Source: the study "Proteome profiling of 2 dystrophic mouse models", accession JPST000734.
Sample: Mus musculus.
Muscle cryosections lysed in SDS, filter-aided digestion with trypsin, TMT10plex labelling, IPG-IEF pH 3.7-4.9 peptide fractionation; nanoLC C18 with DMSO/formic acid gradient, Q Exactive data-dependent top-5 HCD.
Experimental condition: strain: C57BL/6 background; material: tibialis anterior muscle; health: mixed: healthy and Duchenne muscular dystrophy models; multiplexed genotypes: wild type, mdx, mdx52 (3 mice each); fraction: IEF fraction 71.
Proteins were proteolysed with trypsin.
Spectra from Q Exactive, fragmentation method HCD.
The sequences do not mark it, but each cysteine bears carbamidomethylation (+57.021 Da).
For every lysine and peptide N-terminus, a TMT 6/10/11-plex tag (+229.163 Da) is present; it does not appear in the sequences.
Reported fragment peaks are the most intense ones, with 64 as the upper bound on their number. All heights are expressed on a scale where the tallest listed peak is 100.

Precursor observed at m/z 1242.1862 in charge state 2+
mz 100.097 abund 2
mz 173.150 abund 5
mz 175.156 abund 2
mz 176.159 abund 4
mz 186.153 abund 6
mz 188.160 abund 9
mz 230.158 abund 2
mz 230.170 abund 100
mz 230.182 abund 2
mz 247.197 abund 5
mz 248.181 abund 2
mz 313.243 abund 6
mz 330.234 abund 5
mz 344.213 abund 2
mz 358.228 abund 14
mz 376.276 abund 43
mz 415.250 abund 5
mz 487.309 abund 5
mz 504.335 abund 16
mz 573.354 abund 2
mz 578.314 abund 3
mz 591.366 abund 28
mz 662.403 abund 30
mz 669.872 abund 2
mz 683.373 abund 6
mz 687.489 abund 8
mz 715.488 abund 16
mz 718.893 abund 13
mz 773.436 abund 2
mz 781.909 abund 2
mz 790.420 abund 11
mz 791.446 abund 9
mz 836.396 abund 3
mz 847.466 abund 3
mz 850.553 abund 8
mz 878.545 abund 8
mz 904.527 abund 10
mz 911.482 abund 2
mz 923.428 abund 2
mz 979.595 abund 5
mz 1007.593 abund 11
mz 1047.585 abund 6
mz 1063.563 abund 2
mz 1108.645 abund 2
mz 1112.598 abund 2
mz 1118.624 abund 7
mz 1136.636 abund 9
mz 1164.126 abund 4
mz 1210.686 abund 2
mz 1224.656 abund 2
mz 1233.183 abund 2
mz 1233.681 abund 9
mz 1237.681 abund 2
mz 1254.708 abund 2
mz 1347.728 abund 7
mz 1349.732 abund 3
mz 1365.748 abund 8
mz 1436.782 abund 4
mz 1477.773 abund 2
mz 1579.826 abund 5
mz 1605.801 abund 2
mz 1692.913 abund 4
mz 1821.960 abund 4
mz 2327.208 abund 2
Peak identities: 376.28 = y1 | 504.34 = y2 | 591.37 = y3 | 662.40 = y4 | 791.45 = y5 | 904.53 = y6 | 1047.59 = y7 | 1118.62 = y8 | 1347.73 = y10 | 1605.80 = y12 | 1063.56 = y14++ | 358.23 = b1 | 715.49 = b2 | 878.55 = b3 | 1007.59 = b4 | 1136.64 = b5 | 1237.68 = b6 | 1365.75 = b7 | 683.37 = b7++ | 1436.78 = b8 | 718.89 = b8++ | 1579.83 = b9 | 790.42 = b9++ | 1692.91 = b10 | 1821.96 = b11 | 911.48 = b11++ | 487.31 = y2-NH3 | 573.35 = y3-H2O | 773.44 = y5-H2O | 781.91 = b9-NH3++ | 330.23 = a1 | 687.49 = a2 | 850.55 = a3 | 979.60 = a4 | 1108.65 = a5 | 1233.18 = parent-H2O++ | 1233.68 = parent-NH3++ | 230.17 = whole tag
Peptide matches:
1. QKYEETQAE[Methyl]LEASQK | 90%
Mods: methylation on E9 | Formula: C100[13C]12H182N23[15N]3O36 | Calculated mass: 2482.3524 Da | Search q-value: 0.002 | Source protein: Myosin-4 (Myh4, Q5SX39) | Protein's organism: Mus musculus